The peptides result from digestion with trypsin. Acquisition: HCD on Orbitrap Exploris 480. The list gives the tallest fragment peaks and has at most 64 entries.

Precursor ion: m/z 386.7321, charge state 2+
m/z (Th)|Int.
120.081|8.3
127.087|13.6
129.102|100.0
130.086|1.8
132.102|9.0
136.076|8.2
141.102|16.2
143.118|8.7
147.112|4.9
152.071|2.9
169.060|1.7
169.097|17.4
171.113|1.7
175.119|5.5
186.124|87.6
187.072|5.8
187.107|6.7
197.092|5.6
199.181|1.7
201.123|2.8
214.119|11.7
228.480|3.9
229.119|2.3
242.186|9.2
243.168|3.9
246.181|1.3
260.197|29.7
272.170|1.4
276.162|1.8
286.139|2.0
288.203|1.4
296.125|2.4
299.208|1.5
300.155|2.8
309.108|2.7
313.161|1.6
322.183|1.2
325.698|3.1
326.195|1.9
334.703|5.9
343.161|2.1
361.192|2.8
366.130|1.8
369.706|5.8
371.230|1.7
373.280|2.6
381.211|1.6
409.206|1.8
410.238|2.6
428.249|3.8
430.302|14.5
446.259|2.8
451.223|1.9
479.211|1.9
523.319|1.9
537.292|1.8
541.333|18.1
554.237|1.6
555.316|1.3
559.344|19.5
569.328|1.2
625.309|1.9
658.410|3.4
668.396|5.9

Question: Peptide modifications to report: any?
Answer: Nope.

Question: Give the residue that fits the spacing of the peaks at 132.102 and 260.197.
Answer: Peak-to-peak difference 128.095; matches lysine (K), residue mass 128.095.

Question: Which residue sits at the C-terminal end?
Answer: Residue: leucine or isoleucine (L/I).

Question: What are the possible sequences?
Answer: NVEGLKL - very strong, 99%

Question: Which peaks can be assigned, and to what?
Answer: [(132.102, "y1"), (143.118, "int. GL-CO"), (169.060, "int. EG-H2O"), (171.113, "int. GL"), (186.124, "a2"), (187.072, "int. EG"), (197.092, "b2-NH3"), (201.123, "int. VE-CO"), (214.119, "b2"), (229.119, "int. VE"), (242.186, "y2-H2O"), (243.168, "y2-NH3"), (260.197, "y2"), (286.139, "int. VEG"), (299.208, "int. GLK"), (300.155, "int. EGL"), (343.161, "b3"), (373.280, "y3"), (428.249, "int. EGLK"), (430.302, "y4"), (541.333, "y5-H2O"), (559.344, "y5"), (658.410, "y6")]

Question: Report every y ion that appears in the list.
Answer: y1, y2, y3, y4, y5 and y6.

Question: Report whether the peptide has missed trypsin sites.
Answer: Number missed: 1, directly after K6.

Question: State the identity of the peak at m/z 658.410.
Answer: m/z 658.410, ion y6, the last 6 residues (VEGLKL), charge 1+.